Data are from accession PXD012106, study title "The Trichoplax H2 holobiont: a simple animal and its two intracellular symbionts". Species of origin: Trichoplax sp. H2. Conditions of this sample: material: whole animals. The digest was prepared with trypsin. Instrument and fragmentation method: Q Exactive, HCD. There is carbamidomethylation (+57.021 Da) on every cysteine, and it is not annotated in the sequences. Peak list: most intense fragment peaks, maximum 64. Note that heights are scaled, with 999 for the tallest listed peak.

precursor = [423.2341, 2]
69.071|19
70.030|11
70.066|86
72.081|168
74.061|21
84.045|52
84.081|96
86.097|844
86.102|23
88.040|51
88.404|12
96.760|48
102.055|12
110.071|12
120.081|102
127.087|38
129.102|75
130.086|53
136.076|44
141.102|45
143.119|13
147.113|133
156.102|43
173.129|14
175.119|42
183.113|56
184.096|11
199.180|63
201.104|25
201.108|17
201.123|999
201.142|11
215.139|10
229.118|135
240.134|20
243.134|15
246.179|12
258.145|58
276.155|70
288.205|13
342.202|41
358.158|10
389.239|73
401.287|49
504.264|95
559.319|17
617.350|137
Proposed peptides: {"DIIDIEK": "98%"}
Explained intensity: 74%
Bonds covered: 5 of 6
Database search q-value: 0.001
Source protein: CARD domain-containing protein (TRIADDRAFT_59577, B3S616)
Location: 41-47
Measured neutral mass: 844.454 Da
Residues the ladder does not order: D1-I2
What each peak is: 147.11 y1 | 276.16 y2 | 389.24 y3 | 504.26 y4 | 617.35 y5 | 229.12 b2 | 342.20 b3 | 129.10 y1-H2O | 130.09 y1-NH3 | 258.15 y2-H2O | 88.04 a1 | 201.12 a2 | 215.14 internal IE-CO | 243.13 internal IE | 358.16 internal DIE | 84.05 imm. E-H2O | 84.08 imm. K-NH3 | 86.10 imm. L/I | 102.06 imm. E